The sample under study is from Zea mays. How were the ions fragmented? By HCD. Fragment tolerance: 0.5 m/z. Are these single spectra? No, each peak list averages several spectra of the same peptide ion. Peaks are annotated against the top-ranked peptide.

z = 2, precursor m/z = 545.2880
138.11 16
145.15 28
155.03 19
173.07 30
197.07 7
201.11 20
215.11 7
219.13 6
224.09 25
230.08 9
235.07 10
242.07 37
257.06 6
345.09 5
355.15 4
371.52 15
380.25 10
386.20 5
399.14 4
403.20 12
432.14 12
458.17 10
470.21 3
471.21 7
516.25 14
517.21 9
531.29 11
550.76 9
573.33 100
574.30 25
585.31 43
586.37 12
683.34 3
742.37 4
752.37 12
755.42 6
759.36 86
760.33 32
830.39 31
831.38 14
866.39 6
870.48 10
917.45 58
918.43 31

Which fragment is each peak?
145.15 a2, 155.03 b2-H2O, 173.07 b2, 242.07 b3-H2O, 257.06 y2-NH3, 380.25 y6++, 386.20 y3-NH3, 403.20 y3, 516.25 y4, 573.33 y5, 742.37 y6-NH3, 759.36 y6, 760.33 y6 M+1, 830.39 y7, 831.38 y7 M+1, 917.45 y8, 918.43 y8 M+1

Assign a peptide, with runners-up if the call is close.
ATSAWGLEVR, probability 99%

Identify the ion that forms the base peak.
m/z: 573.33 | Ion: y5 | Description: the last 5 residues (GLEVR), charge 1+